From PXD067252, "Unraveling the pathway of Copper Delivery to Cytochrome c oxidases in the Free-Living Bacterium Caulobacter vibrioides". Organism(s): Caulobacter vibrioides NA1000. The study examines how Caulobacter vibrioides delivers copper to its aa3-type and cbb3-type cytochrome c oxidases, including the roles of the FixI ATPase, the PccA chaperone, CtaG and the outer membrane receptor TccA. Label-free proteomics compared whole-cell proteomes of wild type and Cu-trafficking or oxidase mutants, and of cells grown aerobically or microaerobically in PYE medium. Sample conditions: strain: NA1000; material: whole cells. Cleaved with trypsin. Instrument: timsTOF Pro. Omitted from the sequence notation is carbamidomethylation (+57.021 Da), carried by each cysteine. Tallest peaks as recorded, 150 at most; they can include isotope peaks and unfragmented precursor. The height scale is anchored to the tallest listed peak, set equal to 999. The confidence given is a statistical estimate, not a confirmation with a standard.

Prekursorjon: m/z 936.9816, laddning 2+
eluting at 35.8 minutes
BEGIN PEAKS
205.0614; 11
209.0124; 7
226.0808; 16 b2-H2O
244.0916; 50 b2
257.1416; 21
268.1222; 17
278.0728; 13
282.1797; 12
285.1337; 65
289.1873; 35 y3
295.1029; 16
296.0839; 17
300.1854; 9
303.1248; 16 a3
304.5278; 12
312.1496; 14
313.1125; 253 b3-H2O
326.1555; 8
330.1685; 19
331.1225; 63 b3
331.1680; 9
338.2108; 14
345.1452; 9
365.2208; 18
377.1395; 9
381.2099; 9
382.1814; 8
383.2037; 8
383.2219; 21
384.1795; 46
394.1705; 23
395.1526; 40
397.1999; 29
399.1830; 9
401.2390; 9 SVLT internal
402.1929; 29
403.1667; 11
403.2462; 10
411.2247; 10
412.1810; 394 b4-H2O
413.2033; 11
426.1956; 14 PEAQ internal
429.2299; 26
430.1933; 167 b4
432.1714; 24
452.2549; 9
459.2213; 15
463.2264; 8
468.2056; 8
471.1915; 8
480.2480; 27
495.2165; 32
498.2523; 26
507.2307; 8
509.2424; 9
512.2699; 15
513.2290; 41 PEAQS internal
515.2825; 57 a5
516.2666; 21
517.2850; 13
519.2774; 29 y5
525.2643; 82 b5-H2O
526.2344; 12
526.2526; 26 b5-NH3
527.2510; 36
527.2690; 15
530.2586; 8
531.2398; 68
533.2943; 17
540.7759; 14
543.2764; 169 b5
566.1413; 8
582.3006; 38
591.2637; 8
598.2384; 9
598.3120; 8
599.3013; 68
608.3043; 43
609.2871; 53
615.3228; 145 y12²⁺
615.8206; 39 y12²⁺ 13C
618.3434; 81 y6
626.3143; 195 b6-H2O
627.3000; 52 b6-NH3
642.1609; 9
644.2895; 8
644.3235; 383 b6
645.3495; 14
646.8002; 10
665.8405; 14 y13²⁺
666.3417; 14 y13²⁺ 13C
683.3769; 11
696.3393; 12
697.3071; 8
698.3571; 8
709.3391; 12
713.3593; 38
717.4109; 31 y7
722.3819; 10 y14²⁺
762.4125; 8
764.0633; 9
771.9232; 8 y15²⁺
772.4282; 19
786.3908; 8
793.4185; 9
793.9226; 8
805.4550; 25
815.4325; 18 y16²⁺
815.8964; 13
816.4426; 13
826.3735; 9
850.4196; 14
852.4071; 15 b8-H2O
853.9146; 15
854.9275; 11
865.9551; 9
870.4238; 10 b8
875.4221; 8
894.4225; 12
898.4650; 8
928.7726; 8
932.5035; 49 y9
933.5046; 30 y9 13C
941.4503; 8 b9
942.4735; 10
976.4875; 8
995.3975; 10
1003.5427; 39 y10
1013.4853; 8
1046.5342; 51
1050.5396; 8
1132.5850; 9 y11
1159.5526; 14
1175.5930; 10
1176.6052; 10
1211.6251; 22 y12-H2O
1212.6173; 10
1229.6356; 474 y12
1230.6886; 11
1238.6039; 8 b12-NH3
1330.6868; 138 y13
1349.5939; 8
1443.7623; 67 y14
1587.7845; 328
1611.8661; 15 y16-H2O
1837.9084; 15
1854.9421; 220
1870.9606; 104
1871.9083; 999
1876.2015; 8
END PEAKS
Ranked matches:
1) DQSVLTPEAQSVVTEAAK (prob. 0.99)
Matched intensity: 49%
Bonds covered: 12 of 17
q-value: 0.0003
From protein: Outer membrane protein (CCNA_03609, A0A0H3CCM9)
Organism: Caulobacter vibrioides
Peptide ends: one end was not made by the enzyme
Order taken from the database: D1-Q2, Q10-S11, T14-E15, A16-K18